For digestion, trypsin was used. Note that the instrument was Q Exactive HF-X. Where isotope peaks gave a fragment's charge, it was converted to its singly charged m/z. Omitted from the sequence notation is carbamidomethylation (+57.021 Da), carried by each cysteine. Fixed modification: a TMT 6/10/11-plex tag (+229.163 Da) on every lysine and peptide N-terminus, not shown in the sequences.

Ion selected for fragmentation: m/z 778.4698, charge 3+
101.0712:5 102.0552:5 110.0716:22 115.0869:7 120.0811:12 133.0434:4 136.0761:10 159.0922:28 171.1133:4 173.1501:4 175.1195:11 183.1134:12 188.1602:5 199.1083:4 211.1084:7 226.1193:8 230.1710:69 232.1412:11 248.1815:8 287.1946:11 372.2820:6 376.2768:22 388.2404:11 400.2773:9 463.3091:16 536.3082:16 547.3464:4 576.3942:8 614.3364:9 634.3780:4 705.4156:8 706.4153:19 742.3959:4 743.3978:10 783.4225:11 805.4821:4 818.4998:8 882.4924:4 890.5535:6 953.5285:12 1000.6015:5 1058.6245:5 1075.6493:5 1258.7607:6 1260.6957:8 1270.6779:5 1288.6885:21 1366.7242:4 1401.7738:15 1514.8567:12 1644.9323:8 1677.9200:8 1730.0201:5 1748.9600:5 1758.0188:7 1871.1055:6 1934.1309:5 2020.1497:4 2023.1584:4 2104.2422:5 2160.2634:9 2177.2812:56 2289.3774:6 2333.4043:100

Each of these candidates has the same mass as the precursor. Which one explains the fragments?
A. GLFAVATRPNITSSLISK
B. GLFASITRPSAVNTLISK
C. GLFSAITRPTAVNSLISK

GLFSAITRPTAVNSLISK, candidate C. b and y ion matches: 10 for A, 14 for B and 16 for C.

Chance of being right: 99%
Fragment assignments:
  120.0811 imm(F)
  230.1710 intact tag
  287.1946 b1
  372.2820 a2
  376.2768 y1
  400.2773 b2
  463.3091 y2
  547.3464 b3
  576.3942 y3
  634.3780 b4
  705.4156 b5
  818.4998 b6
  890.5535 y6
  1058.6245 b8-NH3
  1075.6493 b8
  1258.7607 y10
  1644.9323 b14
  1730.0201 a15
  1758.0188 b15
  1871.1055 b16
  1934.1309 y16
  2333.4043 parent